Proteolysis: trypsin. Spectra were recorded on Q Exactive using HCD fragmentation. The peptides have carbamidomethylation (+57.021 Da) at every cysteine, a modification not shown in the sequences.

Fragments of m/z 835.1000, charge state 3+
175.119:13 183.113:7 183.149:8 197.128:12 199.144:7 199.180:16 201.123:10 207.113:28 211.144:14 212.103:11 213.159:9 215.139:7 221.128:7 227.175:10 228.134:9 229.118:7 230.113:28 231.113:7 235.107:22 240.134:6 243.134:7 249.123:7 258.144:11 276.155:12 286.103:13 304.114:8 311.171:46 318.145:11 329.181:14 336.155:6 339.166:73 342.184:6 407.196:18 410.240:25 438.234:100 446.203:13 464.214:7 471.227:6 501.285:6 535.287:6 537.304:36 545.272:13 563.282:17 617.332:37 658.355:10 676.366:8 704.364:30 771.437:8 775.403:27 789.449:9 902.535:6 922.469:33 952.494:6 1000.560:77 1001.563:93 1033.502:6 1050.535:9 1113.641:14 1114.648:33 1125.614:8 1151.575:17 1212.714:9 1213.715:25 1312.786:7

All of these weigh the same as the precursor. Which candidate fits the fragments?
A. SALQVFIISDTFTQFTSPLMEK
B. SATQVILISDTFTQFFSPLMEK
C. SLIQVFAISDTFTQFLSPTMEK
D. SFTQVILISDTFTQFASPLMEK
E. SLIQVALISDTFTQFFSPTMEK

Pick D, SFTQVILISDTFTQFASPLMEK.

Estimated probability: 0.99
Fragment annotation:
ion	m/z
a2	207.113
b2	235.107
y2-H2O	258.144
y2	276.155
int(SDT-H2O)	286.103
int(SDT)	304.114
int(TQV-H2O)	311.171
b3-H2O	318.145
int(TQV)	329.181
b3	336.155
int(PLM)	342.184
y3	407.196
b4-H2O	446.203
b4	464.214
int(PLME)	471.227
a5	535.287
b5-H2O	545.272
b5	563.282
y5	617.332
b6-H2O	658.355
b6	676.366
y6	704.364
b7-H2O	771.437
y7	775.403
b7	789.449
b8	902.535
y8	922.469
y9-NH3	1033.502
y9	1050.535
y10	1151.575